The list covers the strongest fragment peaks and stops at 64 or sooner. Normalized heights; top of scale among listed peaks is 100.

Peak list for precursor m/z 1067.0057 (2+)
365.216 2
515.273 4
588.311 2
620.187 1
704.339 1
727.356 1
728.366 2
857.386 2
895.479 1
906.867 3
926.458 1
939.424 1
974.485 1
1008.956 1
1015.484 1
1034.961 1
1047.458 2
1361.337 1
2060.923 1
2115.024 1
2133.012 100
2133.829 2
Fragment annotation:
| m/z | ion |
|---|---|
| 515.273 | y4+ |
| 727.356 | y6+ |
| 1015.484 | b8+ |
| 2133.012 | precursor+ |
Candidate: KLNEC[Carbamidomethyl]LQEVYEPDWPGR (60%)

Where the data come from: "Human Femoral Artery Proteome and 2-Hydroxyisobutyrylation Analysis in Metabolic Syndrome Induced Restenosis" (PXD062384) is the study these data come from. Organism of origin: Homo sapiens. Protein digestion was performed with trypsin. What were the spectra measured on? timsTOF Pro. Multiply charged fragments may be listed at their singly charged m/z, since the data were charge-deconvoluted.